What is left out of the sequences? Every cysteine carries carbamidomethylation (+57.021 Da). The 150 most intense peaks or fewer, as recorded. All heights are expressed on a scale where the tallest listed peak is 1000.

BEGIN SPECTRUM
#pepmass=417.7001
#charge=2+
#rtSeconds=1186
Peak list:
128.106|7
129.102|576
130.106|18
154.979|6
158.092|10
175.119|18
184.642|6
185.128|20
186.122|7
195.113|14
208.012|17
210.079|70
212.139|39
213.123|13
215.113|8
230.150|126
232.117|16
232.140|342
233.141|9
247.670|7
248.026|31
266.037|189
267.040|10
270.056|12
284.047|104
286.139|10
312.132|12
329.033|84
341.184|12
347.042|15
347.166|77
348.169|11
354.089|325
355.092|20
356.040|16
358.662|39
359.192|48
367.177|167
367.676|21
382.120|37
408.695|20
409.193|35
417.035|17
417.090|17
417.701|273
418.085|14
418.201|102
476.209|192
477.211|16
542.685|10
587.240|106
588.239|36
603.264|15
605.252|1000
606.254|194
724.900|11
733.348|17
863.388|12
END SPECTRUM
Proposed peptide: TKEEDGR, probability 99%
Mods: none
Molecular formula: C32H55N11O15
Error: -2.7 ppm
Intensity explained: 63%
Cleavages seen: 6 of 6
Source protein: Proton-activated chloride channel (PACC1, Q9H813)
Residues: 247-253
Protein's organism: Homo sapiens
Observed mass: 833.386 Da
Residues whose order the peaks leave open: none
Peaks accounted for:
y5 605.252
y2 232.140
precursor²⁺ 417.701
y5 13C 606.254
y4 476.209
y6²⁺ 367.177
b2 230.150
y5-H2O 587.240
precursor²⁺ 13C 418.201
y3 347.166
b3 359.192
b2-H2O 212.139
y6-NH3²⁺ 358.662
y5-H2O 13C 588.239
y6²⁺ 13C 367.676
precursor-H2O²⁺ 408.695
y1 175.119
y6 733.348
y4 13C 477.211
b5 603.264
b2-NH3 213.123
b3-H2O 341.184
y3 13C 348.169
y1-NH3 158.092
y2 13C 233.141
y2-NH3 215.113

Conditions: The sample comes from Homo sapiens. The protease used was trypsin. Fragmentation | HCD.